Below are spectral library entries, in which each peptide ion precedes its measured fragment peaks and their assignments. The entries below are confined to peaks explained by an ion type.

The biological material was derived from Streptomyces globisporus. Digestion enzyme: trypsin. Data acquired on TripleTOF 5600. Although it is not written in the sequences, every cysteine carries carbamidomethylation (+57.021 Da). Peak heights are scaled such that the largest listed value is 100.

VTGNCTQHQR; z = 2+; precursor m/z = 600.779
[
72.083 / 24 (immonium V)
172.071 / 8 (internal GN)
173.130 / 45 (a2+)
175.121 / 30 (y1+)
201.125 / 35 (b2+)
240.136 / 10 (b3-H2O+)
286.150 / 7 (y2-NH3+)
303.181 / 50 (y2+)
372.188 / 7 (b4+)
415.189 / 11 (y6++)
423.207 / 7 (y3-NH3+)
440.234 / 44 (y3+)
472.217 / 14 (y7++)
492.213 / 9 (y8-NH3++)
500.726 / 63 (y8++)
542.737 / 6 (y9-NH3++)
551.250 / 90 (y9++)
551.279 / 16 (y4-NH3+)
568.297 / 34 (y4+)
592.262 / 8 (prec-NH3++)
669.343 / 49 (y5+)
811.351 / 6 (y6-H2O+)
829.375 / 39 (y6+)
898.379 / 10 (b8+)
943.422 / 7 (y7+)
983.412 / 15 (y8-NH3+)
1000.429 / 100 (y8+)
1101.488 / 10 (y9+)
]
Assignment confidence: 0.99

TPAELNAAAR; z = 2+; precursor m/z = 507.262
[
70.068 / 16 (immonium P)
158.094 / 2 (y1-NH3+)
169.098 / 18 (internal PA)
175.117 / 10 (y1+)
199.111 / 24 (b2+)
201.088 / 8 (internal AE)
229.134 / 4 (y2-NH3+)
243.135 / 3 (internal EL)
246.157 / 4 (y2+)
252.137 / 7 (b3-H2O+)
270.144 / 16 (b3+)
300.171 / 2 (y3-NH3+)
317.192 / 4 (y3+)
371.189 / 3 (a4+)
371.203 / 2 (y4-NH3+)
388.230 / 16 (y4+)
399.189 / 12 (b4+)
456.746 / 48 (y9++)
502.273 / 37 (y5+)
512.274 / 5 (b5+)
615.354 / 56 (y6+)
726.377 / 6 (y7-H2O+)
744.389 / 36 (y7+)
815.428 / 100 (y8+)
912.488 / 5 (y9+)
]
Assignment confidence: 0.90

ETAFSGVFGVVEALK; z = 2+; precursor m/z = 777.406
[
72.082 / 14 (immonium V)
86.099 / 23 (immonium L/I)
120.083 / 100 (immonium F)
130.085 / 15 (y1-NH3+)
147.111 / 7 (y1+)
203.103 / 18 (a2+)
213.087 / 29 (b2-H2O+)
235.107 / 10 (internal FS)
284.129 / 31 (b3-H2O+)
302.140 / 15 (b3+)
331.238 / 10 (y3+)
431.200 / 9 (b4-H2O+)
460.269 / 12 (y4+)
559.346 / 11 (y5+)
715.433 / 23 (y7+)
862.510 / 22 (y8+)
1018.595 / 16 (y10+)
1105.620 / 26 (y11+)
]
Assignment confidence: 0.99

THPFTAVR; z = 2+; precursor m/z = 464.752
[
110.070 / 6 (immonium H)
175.117 / 2 (y1+)
211.121 / 8 (a2+)
221.106 / 3 (b2-H2O+)
239.113 / 54 (b2+)
346.172 / 3 (internal PFT)
414.230 / 1 (y7++)
446.270 / 2 (y4+)
593.334 / 3 (y5+)
673.369 / 3 (y6-NH3+)
690.386 / 100 (y6+)
]
Assignment confidence: 0.99